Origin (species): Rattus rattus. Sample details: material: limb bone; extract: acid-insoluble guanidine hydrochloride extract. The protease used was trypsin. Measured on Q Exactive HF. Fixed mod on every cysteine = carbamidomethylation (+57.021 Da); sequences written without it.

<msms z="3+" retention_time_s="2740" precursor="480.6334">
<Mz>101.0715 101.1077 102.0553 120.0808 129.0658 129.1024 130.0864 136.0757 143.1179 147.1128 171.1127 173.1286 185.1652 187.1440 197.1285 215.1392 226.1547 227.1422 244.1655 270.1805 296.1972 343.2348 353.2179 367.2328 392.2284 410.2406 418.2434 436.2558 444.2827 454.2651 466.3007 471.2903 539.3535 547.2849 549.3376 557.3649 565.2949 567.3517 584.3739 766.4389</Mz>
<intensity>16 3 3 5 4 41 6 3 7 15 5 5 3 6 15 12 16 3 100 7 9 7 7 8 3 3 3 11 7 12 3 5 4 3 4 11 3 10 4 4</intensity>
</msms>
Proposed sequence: ELKTIQAVLTVPK
Est. probability: 90%
Lower-ranked matches: none in contention
Theoretical neutral mass: 1438.8759 Da; Error: +1.7 ppm; Matched intensity: 80%; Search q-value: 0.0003; Protein: Alpha-2 antiplasmin (Serpinf1, Q68G45); Protein positions: 304-316
Fragment assignments: [(147.11, "y1+"), (244.17, "y2+"), (343.23, "y3+"), (444.28, "y4+"), (557.36, "y5+"), (549.34, "b10++"), (129.10, "y1-H2O+"), (130.09, "y1-NH3+"), (226.15, "y2-H2O+"), (227.14, "y2-NH3+"), (539.35, "y5-H2O+"), (270.18, "y5-H2O++"), (353.22, "b3-H2O+"), (454.27, "b4-H2O+"), (567.35, "b5-H2O+"), (102.06, "a1+"), (215.14, "a2+"), (143.12, "internal-AV-CO"), (171.11, "internal-AV"), (197.13, "internal-VP"), (471.29, "internal-KTIQ"), (101.07, "Q immonium"), (101.11, "K immonium")]